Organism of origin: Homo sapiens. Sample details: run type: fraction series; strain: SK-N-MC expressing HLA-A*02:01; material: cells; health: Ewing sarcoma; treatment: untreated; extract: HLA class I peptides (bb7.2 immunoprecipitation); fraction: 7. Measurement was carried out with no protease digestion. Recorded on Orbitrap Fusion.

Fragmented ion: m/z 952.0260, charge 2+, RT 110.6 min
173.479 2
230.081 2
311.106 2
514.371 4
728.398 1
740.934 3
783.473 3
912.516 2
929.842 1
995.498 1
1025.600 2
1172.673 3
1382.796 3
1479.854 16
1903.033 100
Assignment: YM[+15.9949]LPPLFLEPGDLRLL (0.99)
Mods: oxidation on M2
Chemical formula: C91H143N19O23S
Intensity explained: 93%
From protein: Cytochrome c oxidase subunit 2 (MT-CO2, P00403)
Residues: 121-136
Ions assigned:
173.479 2 ?
230.081 2 ?
311.106 2 b2+
514.371 4 y4+
728.398 1 ?
740.934 3 ?
783.473 3 y7+
912.516 2 y8+
929.842 1 ?
995.498 1 ?
1025.600 2 y9+
1172.673 3 y10+
1382.796 3 y12+
1479.854 16 y13+
1903.033 100 precursor+